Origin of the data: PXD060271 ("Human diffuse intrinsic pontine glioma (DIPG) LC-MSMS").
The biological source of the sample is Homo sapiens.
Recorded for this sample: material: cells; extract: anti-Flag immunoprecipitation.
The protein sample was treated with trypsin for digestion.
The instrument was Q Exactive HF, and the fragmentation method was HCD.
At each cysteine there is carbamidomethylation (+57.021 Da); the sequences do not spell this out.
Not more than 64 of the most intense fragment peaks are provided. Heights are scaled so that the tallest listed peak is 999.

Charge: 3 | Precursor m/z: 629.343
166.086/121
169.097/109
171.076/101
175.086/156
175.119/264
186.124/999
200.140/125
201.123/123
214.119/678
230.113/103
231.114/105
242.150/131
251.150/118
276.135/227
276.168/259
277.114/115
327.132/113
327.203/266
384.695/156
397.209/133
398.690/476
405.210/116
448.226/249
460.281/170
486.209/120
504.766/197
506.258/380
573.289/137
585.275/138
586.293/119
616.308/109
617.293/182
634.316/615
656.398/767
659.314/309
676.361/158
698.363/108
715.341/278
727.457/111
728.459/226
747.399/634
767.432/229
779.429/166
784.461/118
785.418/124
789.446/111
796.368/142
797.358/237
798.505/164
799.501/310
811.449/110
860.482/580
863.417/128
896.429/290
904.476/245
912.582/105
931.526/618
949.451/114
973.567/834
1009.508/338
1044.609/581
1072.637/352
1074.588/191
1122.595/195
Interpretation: QSISNFHVLLLQTETR
Estimated probability: 0.99
Modifications: none | Theoretical neutral mass: 1885.0058 Da | Matched intensity: 45% | Protein: Formin-binding protein 4 (FNBP4, Q8N3X1) | Species: Homo sapiens | Measured neutral mass: 1885.007 Da
Peak identities: 175.119 [y1], 201.123 [SI internal], 230.113 [QT internal], 242.150 [LQ internal], 276.168 [y2], 398.690 [b7-18^2+], 405.210 [y3], 448.226 [b8-18^2+], 486.209 [SNFH internal], 504.766 [b9-18^2+], 506.258 [y4], 616.308 [y5-18], 617.293 [y5-17], 634.316 [y5], 659.314 [b6-18], 747.399 [y6], 779.429 [y13^2+], 796.368 [b7-18], 797.358 [b7-17], 860.482 [y7], 896.429 [b8-17], 973.567 [y8], 1009.508 [b9-17], 1072.637 [y9], 1122.595 [b10-17]